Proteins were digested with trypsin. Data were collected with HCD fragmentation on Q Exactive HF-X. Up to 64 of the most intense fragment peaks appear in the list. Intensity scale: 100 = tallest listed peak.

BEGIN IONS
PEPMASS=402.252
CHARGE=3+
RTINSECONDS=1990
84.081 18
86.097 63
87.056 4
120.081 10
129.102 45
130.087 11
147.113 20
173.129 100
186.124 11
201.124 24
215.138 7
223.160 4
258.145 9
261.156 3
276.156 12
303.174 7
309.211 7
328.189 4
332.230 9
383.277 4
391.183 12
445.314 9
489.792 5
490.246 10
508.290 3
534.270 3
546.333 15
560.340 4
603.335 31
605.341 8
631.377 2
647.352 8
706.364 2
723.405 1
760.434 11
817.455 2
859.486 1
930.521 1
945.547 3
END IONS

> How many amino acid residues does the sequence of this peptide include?
The peptide has 10 residues.

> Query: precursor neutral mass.
1203.734 Da, i.e. (m/z − 1.00728) × 3.

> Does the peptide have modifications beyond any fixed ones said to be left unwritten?
Nope.

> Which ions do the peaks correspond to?
84.08 imm(K-NH3)
86.10 imm(L/I)
129.10 y1-H2O
130.09 y1-NH3
147.11 y1
223.16 y4^2
332.23 y3
383.28 b3
445.31 y4
489.79 y8^2
534.27 int. RVYD
546.33 y9^2
560.34 y5
723.41 y6
760.43 b6

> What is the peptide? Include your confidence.
1. LLRVYDLGKK (high, 99%)

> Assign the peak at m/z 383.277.
m/z 383.277 corresponds to b3, i.e. the first 3 residues (LLR), charge 1+.

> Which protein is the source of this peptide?
Splicing factor 3B subunit 3 (Sf3b3, Q921M3), residues 966 to 975.